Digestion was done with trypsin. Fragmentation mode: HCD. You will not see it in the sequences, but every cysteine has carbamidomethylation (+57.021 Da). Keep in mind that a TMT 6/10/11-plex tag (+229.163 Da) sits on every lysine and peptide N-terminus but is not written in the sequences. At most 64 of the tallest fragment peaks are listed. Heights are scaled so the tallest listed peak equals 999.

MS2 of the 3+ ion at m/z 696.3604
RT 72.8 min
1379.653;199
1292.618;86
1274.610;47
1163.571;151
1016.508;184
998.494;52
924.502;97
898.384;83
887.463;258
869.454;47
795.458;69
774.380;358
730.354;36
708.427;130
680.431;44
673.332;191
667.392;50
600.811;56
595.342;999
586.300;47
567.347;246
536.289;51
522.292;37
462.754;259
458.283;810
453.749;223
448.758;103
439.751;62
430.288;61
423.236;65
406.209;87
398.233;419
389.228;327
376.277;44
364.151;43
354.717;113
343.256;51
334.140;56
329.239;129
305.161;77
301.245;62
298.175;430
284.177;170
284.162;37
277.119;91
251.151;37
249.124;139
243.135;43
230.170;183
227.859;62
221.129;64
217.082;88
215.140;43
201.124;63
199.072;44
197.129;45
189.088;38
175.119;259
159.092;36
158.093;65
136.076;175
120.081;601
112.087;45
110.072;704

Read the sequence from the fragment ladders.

Precursor at m/z 696.3604 and 3+, hence neutral mass 2086.059 Da.

y ions, from the C-terminus, starting at water plus a proton (19.018):
y1 175.119: +156.101 = R
y3 423.236: +248.117 = a gap that may be F + T (this step gives no order)
y4 586.300: +163.064 = Y
y5 673.332: +87.032 = S
y6 774.380: +101.048 = T
y7 887.463: +113.083 = L/I
y8 1016.508: +129.045 = E
y9 1163.571: +147.063 = F
y10 1292.618: +129.047 = E
y11 1379.653: +87.035 = S
Last y ion to whole peptide (MH+): 707.41 = an open gap

b ladder, read from the N-terminal end, beginning with a proton (1.007):
b1 329.239: +328.232 = V with the terminal +229.16
b2 458.283: +129.044 = E
b3 595.342: +137.059 = H
b4 708.427: +113.085 = L/I
b5 795.458: +87.031 = S
b6 924.502: +129.044 = E

These singly charged ions give only part of the sequence: VEHLSEFELTSY{248.117}R. Each L may be isoleucine.

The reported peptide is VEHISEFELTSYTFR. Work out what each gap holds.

The gap of 248.117 is TF, calculated 248.116.
Its calculated mass is 2086.057 Da, and the precursor gives 2086.059.

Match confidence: 99%
Fragment ions: 595.342 b3 | 458.283 b2 | 110.072 immonium H | 120.081 immonium F | 298.175 b3²⁺ | 398.233 b5²⁺ | 774.380 y6 | 389.228 b5-H2O²⁺ | 462.754 b6²⁺ | 175.119 y1 | 887.463 y7 | 567.347 a3 | 453.749 b6-H2O²⁺ | 1379.653 y11 | 673.332 y5 | 1016.508 y8 | 230.170 cleaved tag | 136.076 immonium Y | 1163.571 y9 | 249.124 int(TF) | 708.427 b4 | 329.239 b1 | 354.717 b4²⁺ | 924.502 b6 | 277.119 int(EF) | 217.082 int(SE) | 406.209 y3-NH3 | 1292.618 y10 | 305.161 y2-NH3 | 795.458 b5 | 158.093 y1-NH3 | 423.236 y3 | 221.129 int(TF-CO) | 201.124 int(IS) | 301.245 a1 | 430.288 a2 | 600.811 b8²⁺ | 998.494 y8-H2O | 536.289 b7²⁺ | 586.300 y4 | 869.454 y7-H2O | 1274.610 y10-H2O | 197.129 int(LT-H2O) | 112.087 immonium R-NH3 | 199.072 int(SE-H2O) | 680.431 a4 | 243.135 int(EL) | 364.151 int(SEF) | 215.140 int(LT) | 189.088 int(TS) | 251.151 int(HI)